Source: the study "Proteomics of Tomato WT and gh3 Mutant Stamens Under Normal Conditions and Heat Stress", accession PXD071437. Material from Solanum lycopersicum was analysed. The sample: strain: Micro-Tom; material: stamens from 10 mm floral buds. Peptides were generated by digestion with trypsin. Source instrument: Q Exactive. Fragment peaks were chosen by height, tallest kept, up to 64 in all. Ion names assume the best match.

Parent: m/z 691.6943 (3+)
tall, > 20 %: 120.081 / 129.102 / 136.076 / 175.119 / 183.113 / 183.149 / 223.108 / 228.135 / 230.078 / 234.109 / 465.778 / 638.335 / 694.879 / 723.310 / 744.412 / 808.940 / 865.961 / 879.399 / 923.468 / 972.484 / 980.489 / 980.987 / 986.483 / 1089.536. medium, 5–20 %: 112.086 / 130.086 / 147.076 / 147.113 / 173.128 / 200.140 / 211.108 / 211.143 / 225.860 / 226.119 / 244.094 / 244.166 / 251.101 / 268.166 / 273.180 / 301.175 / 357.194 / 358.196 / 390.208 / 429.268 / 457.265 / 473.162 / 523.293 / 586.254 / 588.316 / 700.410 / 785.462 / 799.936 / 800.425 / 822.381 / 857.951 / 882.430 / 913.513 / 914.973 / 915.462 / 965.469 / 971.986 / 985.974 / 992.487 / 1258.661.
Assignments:
175.119 → y1
273.180 → y4++
465.778 → y8++
523.293 → y9++
638.335 → y11++
694.879 → y12++
744.412 → y13++
808.940 → y14++
865.961 → y15++
923.468 → y16++
980.489 → y17++
228.135 → b2
586.254 → b5
700.410 → y6-NH3
913.513 → y8-NH3
457.265 → y8-NH3++
799.936 → y14-H2O++
800.425 → y14-NH3++
971.986 → y17-NH3++
211.108 → b2-NH3
882.430 → b8-NH3
200.140 → a2
230.078 → int(ND)
244.094 → int(NE)
473.162 → int(NDNE)
112.086 → immonium R-NH3
972.484 → y17-NH3++ isotope
980.987 → y17++ isotope
Top hit: INDNEVITEDNVATTLRR
Reliability: 0.90
PTMs: none | Calculated mass: 2072.0498 Da | Precursor error: +5.4 ppm | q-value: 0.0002
Likely also present: ALHGGNFQGTPIGVSMDNTR [z=3] - y3 390.208, y6 723.310, y7 822.381, y8 879.399, y9 992.487, y10 1089.536